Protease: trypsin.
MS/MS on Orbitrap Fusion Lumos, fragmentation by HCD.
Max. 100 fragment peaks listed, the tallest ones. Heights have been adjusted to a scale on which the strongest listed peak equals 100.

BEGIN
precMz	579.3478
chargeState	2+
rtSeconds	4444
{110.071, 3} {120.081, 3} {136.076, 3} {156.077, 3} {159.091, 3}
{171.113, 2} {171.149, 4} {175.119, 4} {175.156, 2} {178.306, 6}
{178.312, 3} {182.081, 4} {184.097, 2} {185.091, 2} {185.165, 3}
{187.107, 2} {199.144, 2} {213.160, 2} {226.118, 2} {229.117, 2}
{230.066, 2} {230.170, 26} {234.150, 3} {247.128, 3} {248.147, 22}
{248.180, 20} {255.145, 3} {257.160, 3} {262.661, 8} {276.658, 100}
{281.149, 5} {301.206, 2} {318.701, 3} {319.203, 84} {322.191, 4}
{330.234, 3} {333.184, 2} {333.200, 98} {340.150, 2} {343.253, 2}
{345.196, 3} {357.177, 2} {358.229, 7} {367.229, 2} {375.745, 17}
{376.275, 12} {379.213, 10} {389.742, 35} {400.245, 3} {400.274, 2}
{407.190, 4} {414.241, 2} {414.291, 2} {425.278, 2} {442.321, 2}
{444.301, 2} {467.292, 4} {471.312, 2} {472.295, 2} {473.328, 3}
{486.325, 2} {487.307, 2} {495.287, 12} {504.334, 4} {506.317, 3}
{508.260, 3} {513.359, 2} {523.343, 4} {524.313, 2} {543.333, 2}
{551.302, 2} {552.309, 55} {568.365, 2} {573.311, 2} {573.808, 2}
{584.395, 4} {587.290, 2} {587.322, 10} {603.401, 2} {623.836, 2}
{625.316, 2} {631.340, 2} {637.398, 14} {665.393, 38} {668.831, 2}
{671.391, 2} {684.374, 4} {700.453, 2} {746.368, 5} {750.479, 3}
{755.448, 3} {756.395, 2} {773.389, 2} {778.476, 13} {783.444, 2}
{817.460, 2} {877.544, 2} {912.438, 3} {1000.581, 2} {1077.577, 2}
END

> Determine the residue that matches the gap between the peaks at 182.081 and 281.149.
A residue mass of 99.068, that of valine (V), matches the observed gap of 99.068.

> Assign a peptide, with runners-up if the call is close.
1. [TMT6plex]-GAHGIIVVY	0.99

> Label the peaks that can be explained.
y1+ (182.081), y2+ (281.149), b2+ (358.229), b3+ (495.287), b4+ (552.309), b4++ (276.658), b5+ (665.393), b5++ (333.200), b6+ (778.476), b6++ (389.742), b7+ (877.544), a2+ (330.234), a3+ (467.292), a4+ (524.313), a5+ (637.398), a6+ (750.479), GI internal (171.113), VV-CO internal (171.149), IV-CO internal (185.165), VV internal (199.144), IV internal (213.160), imm(H) (110.071), imm(Y) (136.076), cleaved tag (230.170)

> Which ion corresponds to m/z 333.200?
The peak at m/z 333.200 comes from b5++, that is, the first 5 residues (GAHGI), charge 2+.

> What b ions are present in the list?
b2, b3, b4, b5, b6 and b7.